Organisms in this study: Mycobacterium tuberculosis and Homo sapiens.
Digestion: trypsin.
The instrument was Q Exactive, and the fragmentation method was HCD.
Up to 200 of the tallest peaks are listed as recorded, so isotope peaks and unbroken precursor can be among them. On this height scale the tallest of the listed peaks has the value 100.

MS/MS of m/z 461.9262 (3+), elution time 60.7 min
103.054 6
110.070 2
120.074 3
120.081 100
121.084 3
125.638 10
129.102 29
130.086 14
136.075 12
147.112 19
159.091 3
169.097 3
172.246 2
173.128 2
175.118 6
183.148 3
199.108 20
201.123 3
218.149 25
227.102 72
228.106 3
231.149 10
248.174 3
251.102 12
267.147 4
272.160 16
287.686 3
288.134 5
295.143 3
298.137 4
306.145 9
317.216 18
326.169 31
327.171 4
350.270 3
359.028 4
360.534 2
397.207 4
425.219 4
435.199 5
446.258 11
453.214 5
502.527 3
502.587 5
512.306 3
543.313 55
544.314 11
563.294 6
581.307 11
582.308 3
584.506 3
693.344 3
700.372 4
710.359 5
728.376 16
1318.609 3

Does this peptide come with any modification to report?
Negative.

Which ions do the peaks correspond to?
147.112 = y(1); 218.149 = y(2); 317.216 = y(3); 446.258 = y(4); 543.313 = y(5); 272.160 = y(5)++; 581.307 = b(5); 728.376 = b(6); 129.102 = y(1)-H2O; 130.086 = y(1)-NH3; 201.123 = y(2)-NH3; 563.294 = b(5)-H2O; 710.359 = b(6)-H2O; 248.174 = a(2); 199.108 = int PE-CO; 227.102 = int PE; 267.147 = int FF-CO; 288.134 = int FGT-H2O; 295.143 = int FF; 306.145 = int FGT; 326.169 = int PEV; 397.207 = int PEVA; 453.214 = int FFGT; 120.081 = imm(F); 121.084 = imm(F) 13C; 228.106 = int PE 13C; 327.171 = int PEV 13C; 544.314 = y(5) 13C; 582.308 = b(5) 13C

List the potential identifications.
KFFGTFLPEVAK, probability 0.99

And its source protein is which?
Bactericidal permeability-increasing protein (BPI, P17213, Homo sapiens), residues 327 to 338.

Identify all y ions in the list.
y1, y2, y3, y4 and y5.

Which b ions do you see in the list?
b5 and b6.